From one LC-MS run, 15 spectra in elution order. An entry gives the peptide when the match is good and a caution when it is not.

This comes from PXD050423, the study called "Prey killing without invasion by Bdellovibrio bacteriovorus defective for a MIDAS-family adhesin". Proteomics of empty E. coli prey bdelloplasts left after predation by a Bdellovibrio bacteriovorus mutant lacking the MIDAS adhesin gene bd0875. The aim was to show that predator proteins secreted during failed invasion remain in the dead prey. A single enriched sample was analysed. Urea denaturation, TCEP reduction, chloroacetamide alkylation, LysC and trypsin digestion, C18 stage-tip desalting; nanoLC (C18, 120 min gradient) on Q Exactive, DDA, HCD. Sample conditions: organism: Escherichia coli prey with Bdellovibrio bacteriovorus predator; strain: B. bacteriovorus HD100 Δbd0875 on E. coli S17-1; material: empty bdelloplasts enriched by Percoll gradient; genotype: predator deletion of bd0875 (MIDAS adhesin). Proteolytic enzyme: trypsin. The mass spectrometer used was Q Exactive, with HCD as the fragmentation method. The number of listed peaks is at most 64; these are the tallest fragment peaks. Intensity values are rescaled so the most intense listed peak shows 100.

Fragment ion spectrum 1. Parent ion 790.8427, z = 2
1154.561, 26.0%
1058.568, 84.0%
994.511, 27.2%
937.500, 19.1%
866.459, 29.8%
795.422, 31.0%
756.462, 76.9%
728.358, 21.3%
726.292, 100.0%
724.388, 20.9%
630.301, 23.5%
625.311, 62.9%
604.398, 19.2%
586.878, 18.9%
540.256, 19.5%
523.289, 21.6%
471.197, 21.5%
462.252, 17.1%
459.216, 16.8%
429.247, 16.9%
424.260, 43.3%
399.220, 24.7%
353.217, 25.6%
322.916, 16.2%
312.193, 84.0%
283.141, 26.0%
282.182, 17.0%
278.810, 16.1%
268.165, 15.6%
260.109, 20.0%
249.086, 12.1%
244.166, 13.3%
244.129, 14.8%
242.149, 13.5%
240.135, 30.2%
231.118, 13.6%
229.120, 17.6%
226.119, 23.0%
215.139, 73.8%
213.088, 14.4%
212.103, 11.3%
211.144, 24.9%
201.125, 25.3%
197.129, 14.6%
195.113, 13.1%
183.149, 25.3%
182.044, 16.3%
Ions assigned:
462.252 y4
625.311 y5 +Y
724.388 y6 +V
795.422 y7 +A
866.459 y8 +A
937.500 y9 +A
994.511 y10 +G
1154.561 y11 +C[+57.0215]
Best match: YDM[+15.9949]C[+57.0215]GAAAVYGVMR isolated at M+1
Probability correct: 0.99
Competing matches: nothing close

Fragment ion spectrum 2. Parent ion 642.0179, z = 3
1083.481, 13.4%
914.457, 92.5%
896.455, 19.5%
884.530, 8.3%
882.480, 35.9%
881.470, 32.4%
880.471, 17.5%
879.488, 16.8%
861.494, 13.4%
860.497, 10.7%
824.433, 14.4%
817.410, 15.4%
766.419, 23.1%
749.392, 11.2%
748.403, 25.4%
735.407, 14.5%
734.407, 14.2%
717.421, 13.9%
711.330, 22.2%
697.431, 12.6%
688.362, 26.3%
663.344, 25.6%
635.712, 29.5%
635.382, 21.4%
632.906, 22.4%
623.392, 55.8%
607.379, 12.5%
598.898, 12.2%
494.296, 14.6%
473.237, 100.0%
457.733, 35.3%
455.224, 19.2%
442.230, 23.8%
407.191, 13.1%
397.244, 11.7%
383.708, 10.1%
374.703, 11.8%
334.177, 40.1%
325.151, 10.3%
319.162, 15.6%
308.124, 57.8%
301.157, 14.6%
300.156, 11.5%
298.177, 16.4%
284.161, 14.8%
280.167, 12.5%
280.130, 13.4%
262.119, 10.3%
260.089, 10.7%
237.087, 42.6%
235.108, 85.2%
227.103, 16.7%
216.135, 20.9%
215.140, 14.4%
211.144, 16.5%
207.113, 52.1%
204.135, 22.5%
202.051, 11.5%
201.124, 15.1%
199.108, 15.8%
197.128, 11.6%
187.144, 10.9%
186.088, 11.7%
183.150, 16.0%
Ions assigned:
204.135 y2 +GK
319.162 y3 +N[+0.9840]
473.237 y5 +PG
688.362 y7 +SK
817.410 y8 +E
914.457 y9 +P
457.733 y9^2+
186.088 b2 +QG
896.455 y9-H2O
766.419 b8-H2O
879.488 b9-H2O
880.471 b9-NH3
280.167 int(SPL-H2O)
298.177 int(SPL)
442.230 int(PESK)
Best match: QGSPLSLTLIPESKPGN[+0.9840]GK
Probability correct: 0.85
Competing matches: nothing close

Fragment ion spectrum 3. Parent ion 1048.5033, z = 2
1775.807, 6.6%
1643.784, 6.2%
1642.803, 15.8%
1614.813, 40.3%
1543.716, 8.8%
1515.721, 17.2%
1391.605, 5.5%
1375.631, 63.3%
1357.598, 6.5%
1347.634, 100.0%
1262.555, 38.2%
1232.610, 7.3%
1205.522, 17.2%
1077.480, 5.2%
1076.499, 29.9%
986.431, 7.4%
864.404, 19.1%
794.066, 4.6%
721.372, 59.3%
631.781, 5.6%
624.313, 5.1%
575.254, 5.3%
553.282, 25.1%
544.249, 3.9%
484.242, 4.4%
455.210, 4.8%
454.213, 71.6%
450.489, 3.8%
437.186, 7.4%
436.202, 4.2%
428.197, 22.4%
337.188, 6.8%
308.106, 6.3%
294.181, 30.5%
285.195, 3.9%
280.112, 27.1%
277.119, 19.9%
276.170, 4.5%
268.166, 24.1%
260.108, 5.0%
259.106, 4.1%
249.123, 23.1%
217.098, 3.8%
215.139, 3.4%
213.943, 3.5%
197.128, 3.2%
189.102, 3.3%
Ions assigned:
294.181 y2 +FK
454.213 y3 +C[+57.0215]
553.282 y4 +V
624.313 y5 +A
721.372 y6 +P
1232.610 y11
277.119 b2 +EF
864.404 b7
1076.499 b9 +PD
1205.522 b10 +E
1262.555 b11 +G
631.781 b11^2+
1375.631 b12 +I
1543.716 b14 +PA
1642.803 b15 +V
276.170 y2-H2O
436.202 y3-H2O
437.186 y3-NH3
259.106 b2-H2O
1357.598 b12-H2O
249.123 a2
1347.634 a12
1515.721 a14
260.108 int(VC[+57.0215])
268.166 int(GIP)
280.112 int(C[+57.0215]F-CO)
308.106 int(C[+57.0215]F)
428.197 int(PAVC[+57.0215])
Best match: EFIC[+57.0215]TGRPDEGIPAVC[+57.0215]FK
Probability correct: 0.99
Competing matches: nothing close

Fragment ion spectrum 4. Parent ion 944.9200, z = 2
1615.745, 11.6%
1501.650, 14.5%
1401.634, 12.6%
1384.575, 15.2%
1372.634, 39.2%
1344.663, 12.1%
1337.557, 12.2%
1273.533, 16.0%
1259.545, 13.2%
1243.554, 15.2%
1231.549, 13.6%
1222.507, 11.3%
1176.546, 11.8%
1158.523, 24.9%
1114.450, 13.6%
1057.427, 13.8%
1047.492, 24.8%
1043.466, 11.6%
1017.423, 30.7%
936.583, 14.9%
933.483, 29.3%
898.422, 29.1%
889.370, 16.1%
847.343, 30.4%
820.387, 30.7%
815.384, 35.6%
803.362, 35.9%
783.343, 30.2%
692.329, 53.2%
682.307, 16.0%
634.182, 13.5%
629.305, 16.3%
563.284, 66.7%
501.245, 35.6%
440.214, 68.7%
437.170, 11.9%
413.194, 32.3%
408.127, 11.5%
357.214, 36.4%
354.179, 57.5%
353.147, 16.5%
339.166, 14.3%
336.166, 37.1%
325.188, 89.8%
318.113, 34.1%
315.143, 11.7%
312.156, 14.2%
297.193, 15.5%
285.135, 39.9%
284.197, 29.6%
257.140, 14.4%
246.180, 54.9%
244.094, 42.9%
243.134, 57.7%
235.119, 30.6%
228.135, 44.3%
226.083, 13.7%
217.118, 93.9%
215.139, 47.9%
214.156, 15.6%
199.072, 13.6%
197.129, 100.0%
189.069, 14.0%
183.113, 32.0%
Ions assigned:
217.118 y2 +PT
354.179 y3 +H
501.245 y4 +F
629.305 y5 +Q
815.384 y6 +W
1222.507 y9 +M[+15.9949]EM
228.135 b3 +AGV
325.188 b4 +P
336.166 y3-H2O
1273.533 y10-CH4SO
1057.427 b10-NH3
297.193 a4
408.127 int(M[+15.9949]EM)
413.194 int(QFH)
440.214 int(PVQD)
Best match: AGVPVQDM[+15.9949]EMWQFHPT
Probability correct: 0.65
Competing matches: AGVPVQDMEM[+15.9949]WQFHPT, 0.35

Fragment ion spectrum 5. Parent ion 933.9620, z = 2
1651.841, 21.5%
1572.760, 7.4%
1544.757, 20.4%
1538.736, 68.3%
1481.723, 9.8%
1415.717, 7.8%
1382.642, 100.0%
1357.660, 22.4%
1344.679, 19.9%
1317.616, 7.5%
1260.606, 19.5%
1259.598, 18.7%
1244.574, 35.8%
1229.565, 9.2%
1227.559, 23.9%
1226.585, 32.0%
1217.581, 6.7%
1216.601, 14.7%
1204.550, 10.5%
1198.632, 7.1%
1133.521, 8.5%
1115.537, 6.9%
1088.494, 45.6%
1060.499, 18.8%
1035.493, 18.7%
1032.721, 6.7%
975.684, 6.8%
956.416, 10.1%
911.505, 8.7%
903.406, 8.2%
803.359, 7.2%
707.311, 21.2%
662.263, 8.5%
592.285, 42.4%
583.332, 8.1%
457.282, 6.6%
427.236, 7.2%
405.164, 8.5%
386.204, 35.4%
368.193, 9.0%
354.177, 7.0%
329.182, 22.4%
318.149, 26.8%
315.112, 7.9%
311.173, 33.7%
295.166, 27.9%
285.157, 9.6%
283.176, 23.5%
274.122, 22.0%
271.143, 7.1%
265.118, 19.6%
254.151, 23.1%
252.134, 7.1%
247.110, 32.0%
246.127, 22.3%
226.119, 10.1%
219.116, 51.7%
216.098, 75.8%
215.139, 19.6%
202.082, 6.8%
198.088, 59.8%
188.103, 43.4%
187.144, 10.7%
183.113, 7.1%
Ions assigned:
295.166 y2 +YL
956.416 y8
1382.642 y12
1481.723 y13 +V
1538.736 y14 +G
1651.841 y15 +I
216.098 b2 +NT
329.182 b3 +I
386.204 b4 +G
911.505 b9
1572.760 b15
198.088 b2-H2O
311.173 b3-H2O
368.193 b4-H2O
188.103 a2
1544.757 a15
187.144 int(TI-CO)
215.139 int(TI)
315.112 int(PGC[+57.0215])
662.263 int(PGC[+57.0215]FAE)
Best match: NTIGVGVNRPGC[+57.0215]FAEYL
Probability correct: 0.90
Competing matches: nothing close

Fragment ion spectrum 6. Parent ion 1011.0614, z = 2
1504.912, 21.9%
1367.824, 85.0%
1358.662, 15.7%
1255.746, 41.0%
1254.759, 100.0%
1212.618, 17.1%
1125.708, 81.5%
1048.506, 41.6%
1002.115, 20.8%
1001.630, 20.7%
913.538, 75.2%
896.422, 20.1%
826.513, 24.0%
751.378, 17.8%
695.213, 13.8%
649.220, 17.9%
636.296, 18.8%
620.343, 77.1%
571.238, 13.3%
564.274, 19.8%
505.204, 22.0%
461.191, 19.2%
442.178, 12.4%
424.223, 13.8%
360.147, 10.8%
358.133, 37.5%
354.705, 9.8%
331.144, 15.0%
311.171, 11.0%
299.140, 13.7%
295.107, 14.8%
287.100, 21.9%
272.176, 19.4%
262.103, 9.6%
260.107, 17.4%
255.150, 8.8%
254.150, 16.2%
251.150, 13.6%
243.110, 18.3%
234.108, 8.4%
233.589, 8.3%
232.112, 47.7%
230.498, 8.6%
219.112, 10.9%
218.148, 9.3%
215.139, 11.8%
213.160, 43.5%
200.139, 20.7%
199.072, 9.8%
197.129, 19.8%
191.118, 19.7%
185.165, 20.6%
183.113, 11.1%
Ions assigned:
826.513 y8
913.538 y9 +S
1125.708 y11 +IV
1254.759 y12 +E
1367.824 y13 +L
1504.912 y14 +H
219.112 b2 +AF
896.422 b8
636.296 b6-H2O
191.118 a2
564.274 int(PSHLE)
Best match: AFNPSHLEIVSPVVIGSVR
Probability correct: 0.90
Competing matches: nothing close

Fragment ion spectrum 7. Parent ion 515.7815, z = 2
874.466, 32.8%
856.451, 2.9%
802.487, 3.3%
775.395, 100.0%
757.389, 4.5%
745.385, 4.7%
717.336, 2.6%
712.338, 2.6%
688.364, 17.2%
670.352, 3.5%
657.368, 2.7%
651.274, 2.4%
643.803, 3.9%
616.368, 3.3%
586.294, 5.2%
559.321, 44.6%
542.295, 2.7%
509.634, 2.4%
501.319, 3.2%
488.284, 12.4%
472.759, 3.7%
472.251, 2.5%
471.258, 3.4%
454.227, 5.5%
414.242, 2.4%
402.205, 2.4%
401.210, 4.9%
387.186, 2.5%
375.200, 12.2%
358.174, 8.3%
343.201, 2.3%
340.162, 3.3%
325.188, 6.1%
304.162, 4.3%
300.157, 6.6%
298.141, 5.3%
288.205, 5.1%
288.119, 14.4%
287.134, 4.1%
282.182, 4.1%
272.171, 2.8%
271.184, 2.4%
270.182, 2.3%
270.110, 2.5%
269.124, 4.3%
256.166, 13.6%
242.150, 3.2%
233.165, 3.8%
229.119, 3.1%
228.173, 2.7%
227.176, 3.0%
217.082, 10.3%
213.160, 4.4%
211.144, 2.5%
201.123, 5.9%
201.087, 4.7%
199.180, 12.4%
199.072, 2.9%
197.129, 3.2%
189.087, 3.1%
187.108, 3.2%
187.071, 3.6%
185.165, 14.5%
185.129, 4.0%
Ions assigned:
304.162 y2 +ER
375.200 y3 +A
488.284 y4 +L
559.321 y5 +A
688.364 y6 +E
775.395 y7 +S
874.466 y8 +V
256.166 b2 +[+43.0058]-LV
343.201 b3 +S
856.451 b8
287.134 y2-NH3
358.174 y3-NH3
471.258 y4-NH3
542.295 y5-NH3
670.352 y6-H2O
757.389 y7-H2O
325.188 b3-H2O
454.227 b4-H2O
228.173 a2
185.129 int(AL)
187.108 int(VS)
189.087 int(SE-CO)
199.072 int(SE-H2O)
201.087 int(EA)
217.082 int(SE)
270.110 int(SEA-H2O)
288.119 int(SEA)
387.186 int(VSEA)
Best match: [+43.0058]-LVSEALAER
Probability correct: 0.85
Competing matches: nothing close

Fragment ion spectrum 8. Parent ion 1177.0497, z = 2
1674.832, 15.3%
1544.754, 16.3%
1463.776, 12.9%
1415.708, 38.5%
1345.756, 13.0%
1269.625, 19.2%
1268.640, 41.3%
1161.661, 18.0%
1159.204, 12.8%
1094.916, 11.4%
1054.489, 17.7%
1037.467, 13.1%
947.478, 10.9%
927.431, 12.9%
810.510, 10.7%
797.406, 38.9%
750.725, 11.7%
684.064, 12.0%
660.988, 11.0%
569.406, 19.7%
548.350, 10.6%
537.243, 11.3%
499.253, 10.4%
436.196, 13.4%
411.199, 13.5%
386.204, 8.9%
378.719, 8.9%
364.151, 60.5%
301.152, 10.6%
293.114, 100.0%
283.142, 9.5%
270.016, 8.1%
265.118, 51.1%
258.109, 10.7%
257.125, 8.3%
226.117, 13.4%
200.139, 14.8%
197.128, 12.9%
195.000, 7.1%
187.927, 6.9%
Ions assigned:
436.196 y3 +TC[+57.0215]R
537.243 y4 +T
797.406 y6 +FL
1054.489 y8 +QE
1268.640 y10 +TL
1415.708 y11 +F
1544.754 y12 +E
293.114 b2 +YE
364.151 b3 +A
1037.467 y8-NH3
265.118 a2
200.139 int(AK)
258.109 int(QE)
386.204 int(AAKD)
Best match: YEAAKDEEFTLQEFLTTC[+57.0215]R isolated at M+2
Probability correct: 0.99
Competing matches: nothing close

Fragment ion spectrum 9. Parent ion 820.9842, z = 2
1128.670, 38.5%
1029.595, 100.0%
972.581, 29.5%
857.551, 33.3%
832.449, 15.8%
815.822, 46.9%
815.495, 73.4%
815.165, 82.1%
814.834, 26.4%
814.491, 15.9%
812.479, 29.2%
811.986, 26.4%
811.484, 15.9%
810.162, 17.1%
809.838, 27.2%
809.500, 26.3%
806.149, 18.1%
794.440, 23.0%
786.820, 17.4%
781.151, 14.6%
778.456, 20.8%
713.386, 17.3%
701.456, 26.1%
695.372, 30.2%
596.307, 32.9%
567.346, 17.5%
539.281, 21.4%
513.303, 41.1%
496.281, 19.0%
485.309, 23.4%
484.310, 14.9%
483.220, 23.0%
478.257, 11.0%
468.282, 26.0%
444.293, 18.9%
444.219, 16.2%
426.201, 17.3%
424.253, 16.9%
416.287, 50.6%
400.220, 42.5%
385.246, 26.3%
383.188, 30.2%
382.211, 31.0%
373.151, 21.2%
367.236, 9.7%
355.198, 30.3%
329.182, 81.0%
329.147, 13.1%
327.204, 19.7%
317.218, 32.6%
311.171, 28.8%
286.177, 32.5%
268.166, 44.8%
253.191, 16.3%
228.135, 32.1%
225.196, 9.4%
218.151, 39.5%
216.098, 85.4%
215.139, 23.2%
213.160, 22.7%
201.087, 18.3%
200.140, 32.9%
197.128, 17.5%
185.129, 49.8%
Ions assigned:
218.151 y2 +AK
317.218 y3 +V
416.287 y4 +V
701.456 y7 +ATI
857.551 y9 +GV
972.581 y10 +N[+0.9840]
1029.595 y11 +G
1128.670 y12 +V
185.129 b2 +AL
286.177 b3 +T
400.220 b4 +N
513.303 b5 +L
200.140 y2-H2O
268.166 b3-H2O
382.211 b4-H2O
383.188 b4-NH3
496.281 b5-NH3
485.309 a5
811.986 precursor-H2O^2+
812.479 precursor-NH3^2+
228.135 int(GVA)
311.171 int(LTN-H2O)
327.204 int(NLV)
329.147 int(VGN[+0.9840]G)
329.182 int(LTN)
385.246 int(VATI)
Best match: ALTNLVGN[+0.9840]GVATIVVAK
Probability correct: 0.99
Competing matches: nothing close

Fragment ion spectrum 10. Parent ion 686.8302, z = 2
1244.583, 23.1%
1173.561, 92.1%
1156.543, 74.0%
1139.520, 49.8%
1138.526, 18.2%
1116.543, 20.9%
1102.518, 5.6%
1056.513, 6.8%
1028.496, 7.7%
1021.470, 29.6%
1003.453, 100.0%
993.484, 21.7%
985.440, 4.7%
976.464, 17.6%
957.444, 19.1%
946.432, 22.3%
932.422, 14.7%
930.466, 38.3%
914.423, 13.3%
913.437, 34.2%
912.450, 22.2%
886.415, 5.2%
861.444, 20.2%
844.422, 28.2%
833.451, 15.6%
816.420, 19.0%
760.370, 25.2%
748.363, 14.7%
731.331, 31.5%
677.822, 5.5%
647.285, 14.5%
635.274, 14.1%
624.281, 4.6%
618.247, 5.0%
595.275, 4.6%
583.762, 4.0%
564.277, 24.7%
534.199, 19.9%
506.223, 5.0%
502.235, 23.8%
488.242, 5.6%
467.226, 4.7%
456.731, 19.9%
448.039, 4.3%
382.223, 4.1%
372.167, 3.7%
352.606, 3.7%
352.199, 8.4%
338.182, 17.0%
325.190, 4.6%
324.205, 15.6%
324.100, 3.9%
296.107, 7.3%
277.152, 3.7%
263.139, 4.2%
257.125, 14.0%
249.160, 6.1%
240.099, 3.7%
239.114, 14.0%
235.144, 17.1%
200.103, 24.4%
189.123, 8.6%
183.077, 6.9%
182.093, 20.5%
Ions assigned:
189.123 y2 +VA
946.432 y8
1003.453 y9 +G
1116.543 y10 +L
1173.561 y11 +G
1244.583 y12 +A
200.103 b2 +QA
257.125 b3 +G
635.274 b7
748.363 b8 +I
861.444 b9 +I
1021.470 b10 +C[+57.0215]
985.440 y9-H2O
182.093 b2-H2O
183.077 b2-NH3
239.114 b3-H2O
240.099 b3-NH3
352.199 b4-H2O
467.226 b6-NH3
618.247 b7-NH3
731.331 b8-NH3
844.422 b9-NH3
833.451 a9
993.484 a10
677.822 precursor-H2O^2+
235.144 int(YV-CO)
263.139 int(YV)
296.107 int(C[+57.0215]Y-CO)
324.100 int(C[+57.0215]Y)
Best match: QAGLGGEIIC[+57.0215]YVA with a sodium ion in place of a proton (+21.982 Da) (unlocalised)
Probability correct: 0.90
Competing matches: nothing close

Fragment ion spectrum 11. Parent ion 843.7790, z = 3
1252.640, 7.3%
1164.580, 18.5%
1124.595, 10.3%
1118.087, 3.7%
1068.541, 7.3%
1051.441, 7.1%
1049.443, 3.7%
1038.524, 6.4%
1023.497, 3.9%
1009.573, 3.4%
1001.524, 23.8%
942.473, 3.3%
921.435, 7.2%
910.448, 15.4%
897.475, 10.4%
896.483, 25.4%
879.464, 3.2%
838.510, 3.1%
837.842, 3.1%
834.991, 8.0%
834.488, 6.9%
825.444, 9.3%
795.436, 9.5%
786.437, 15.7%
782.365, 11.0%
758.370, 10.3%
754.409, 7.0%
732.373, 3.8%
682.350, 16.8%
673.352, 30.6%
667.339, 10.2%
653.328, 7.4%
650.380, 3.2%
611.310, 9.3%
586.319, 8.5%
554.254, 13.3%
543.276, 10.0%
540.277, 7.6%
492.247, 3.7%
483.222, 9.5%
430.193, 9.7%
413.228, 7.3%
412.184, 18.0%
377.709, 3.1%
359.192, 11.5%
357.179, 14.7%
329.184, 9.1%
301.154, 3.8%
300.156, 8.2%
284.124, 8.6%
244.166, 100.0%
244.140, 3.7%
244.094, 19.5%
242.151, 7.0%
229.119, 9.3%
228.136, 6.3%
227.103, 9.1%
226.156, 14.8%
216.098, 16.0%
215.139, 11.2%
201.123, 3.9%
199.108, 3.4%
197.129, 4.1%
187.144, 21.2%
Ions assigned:
244.166 y2 +PK
359.192 y3 +D
586.319 y5 +NL
673.352 y6 +S
786.437 y7 +L
1001.524 y9 +SQ
1164.580 y10 +Y
215.139 b2 +TL
754.409 b7
377.709 b7^2+
825.444 b8 +A
413.228 b8^2+
896.483 b9 +A
1009.573 b10 +L
1124.595 b11 +D
1252.640 b12 +Q
226.156 y2-H2O
897.475 y8-NH3
197.129 b2-H2O
879.464 b9-NH3
187.144 a2
199.108 int(PE-CO)
201.123 int(LS)
216.098 int(SQ)
227.103 int(PE)
228.136 int(NL)
229.119 int(LD)
242.151 int(QL)
244.094 int(DQ)
284.124 int(PEG)
300.156 int(ALD)
329.184 int(SQL)
357.179 int(LDQ)
412.184 int(PEGQ)
430.193 int(SNLD)
483.222 int(PEGQA)
492.247 int(QLYS)
554.254 int(PEGQAA)
Best match: TLKPEGQAALDQLYSQLSNLDPK
Probability correct: 0.99
Competing matches: nothing close

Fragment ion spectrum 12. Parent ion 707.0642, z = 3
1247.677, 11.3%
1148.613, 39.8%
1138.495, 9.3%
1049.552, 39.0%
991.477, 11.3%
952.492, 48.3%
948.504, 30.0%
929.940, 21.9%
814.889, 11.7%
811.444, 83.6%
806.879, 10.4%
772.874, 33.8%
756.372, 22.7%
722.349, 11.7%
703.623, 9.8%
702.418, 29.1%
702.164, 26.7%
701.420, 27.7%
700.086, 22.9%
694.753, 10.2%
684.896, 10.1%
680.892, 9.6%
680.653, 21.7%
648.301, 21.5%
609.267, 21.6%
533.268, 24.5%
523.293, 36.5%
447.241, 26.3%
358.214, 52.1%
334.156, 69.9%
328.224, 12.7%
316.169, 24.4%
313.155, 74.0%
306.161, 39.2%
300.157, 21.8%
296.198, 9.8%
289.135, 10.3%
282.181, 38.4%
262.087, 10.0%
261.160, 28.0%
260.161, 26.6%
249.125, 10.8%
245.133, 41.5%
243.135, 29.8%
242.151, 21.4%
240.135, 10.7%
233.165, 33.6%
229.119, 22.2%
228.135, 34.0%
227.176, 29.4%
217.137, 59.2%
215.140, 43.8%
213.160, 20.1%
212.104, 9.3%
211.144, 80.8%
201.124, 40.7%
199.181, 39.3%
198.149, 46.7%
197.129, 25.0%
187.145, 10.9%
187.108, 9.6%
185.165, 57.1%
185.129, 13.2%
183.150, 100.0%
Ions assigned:
811.444 y7
948.504 y8 +H
1049.552 y9 +T
1148.613 y10 +V
1247.677 y11 +V
245.133 b2 +LM
316.169 b3 +A
217.137 a2
Best match: LMAVELLTVVTHPLNPSQR isolated at M+1
Probability correct: 0.90
Competing matches: nothing close

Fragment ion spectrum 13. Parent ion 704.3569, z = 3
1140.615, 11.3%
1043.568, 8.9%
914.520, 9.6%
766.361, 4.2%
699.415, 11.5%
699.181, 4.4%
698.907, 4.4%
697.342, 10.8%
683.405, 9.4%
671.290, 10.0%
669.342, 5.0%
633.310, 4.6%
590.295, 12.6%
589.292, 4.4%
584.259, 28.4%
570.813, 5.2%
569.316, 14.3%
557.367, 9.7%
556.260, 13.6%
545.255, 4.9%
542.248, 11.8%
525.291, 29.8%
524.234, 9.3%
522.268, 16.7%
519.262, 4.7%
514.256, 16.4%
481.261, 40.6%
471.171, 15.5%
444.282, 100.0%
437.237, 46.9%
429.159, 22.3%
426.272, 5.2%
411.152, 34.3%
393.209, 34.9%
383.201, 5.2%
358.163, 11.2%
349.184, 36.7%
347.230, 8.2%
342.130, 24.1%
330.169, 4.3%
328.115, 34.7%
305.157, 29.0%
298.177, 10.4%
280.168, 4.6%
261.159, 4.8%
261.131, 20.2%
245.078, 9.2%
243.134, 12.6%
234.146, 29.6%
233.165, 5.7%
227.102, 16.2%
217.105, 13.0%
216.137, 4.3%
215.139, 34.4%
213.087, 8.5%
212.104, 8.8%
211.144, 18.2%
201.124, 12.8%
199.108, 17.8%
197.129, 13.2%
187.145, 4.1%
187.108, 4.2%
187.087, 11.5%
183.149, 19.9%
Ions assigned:
234.146 y2 +SK
347.230 y3 +L
444.282 y4 +P
557.367 y5 +I
914.520 y8 +DEL
1043.568 y9 +E
1140.615 y10 +P
570.813 y10^2+
243.134 b2 +EL
671.290 b6
216.137 y2-H2O
426.272 y4-H2O
766.361 b7-H2O
215.139 a2
280.168 int(PLS-H2O)
298.177 int(PLS)
328.115 int(PDD)
330.169 int(DTL)
342.130 int(PED)
358.163 int(DEL)
471.171 int(PEDE)
542.248 int(PDDTL)
584.259 int(PEDEL)
697.342 int(PEDELI)
Best match: ELPDDTLWPEDELIPLSK isolated at M+1
Probability correct: 0.99
Competing matches: nothing close

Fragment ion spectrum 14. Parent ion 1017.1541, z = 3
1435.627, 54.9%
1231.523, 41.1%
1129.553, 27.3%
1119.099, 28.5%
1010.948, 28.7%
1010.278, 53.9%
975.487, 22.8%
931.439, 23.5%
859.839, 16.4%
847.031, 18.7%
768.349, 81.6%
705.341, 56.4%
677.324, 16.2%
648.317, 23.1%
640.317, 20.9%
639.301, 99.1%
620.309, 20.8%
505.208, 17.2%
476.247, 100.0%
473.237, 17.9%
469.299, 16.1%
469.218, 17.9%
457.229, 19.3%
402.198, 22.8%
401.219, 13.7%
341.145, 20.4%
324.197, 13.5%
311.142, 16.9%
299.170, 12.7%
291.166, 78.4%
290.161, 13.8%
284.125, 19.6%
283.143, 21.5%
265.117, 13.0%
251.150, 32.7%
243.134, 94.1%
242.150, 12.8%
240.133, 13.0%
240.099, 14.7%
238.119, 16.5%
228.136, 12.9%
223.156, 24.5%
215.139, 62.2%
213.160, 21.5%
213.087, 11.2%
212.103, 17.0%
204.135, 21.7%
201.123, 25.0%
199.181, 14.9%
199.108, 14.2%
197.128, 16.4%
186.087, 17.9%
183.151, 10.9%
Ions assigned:
204.135 y2 +GK
291.166 y3 +S
476.247 y5 +GQ
639.301 y6 +Y
768.349 y7 +E
1129.553 y10 +TFI
251.150 b2 +HI
648.317 b5 +SYF
705.341 b6 +G
931.439 b8 +PE
1231.523 b11 +AND
1435.627 b13 +FG
401.219 y4-H2O
402.198 y4-NH3
620.309 y11-H2O^2+
223.156 a2
186.087 int(AN)
201.123 int(IS)
215.139 int(LE-CO)
243.134 int(LE)
284.125 int(GPE)
Best match: HISYFGPEANDFGLLEQTFIEYGQSGK isolated at M+2
Probability correct: 0.85
Competing matches: nothing close

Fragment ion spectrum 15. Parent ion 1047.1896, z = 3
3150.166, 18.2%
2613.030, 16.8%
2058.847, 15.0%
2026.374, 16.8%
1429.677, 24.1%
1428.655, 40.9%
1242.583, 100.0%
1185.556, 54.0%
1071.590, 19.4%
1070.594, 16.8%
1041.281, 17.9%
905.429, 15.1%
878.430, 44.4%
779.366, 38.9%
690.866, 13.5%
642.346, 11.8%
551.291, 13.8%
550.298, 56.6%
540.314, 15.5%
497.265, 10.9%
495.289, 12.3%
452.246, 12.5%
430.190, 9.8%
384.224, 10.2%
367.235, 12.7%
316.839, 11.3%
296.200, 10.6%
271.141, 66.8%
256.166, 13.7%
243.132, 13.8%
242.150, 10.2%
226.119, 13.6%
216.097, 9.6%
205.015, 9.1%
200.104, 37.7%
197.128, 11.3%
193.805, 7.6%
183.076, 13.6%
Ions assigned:
550.298 y4
779.366 y6 +ND
878.430 y7 +V
1185.556 y10 +GSY
1242.583 y11 +G
1428.655 y12 +W
200.104 b2 +AQ
271.141 b3 +A
384.224 b4 +L
540.314 b6 +GV
183.076 b2-NH3
216.097 int(NT)
242.150 int(ALG)
430.190 int(SIND)
Best match: AQALGVSINDINTTLGAAWGGSYVNDFIDR isolated at M+1
Probability correct: 0.85
Competing matches: nothing close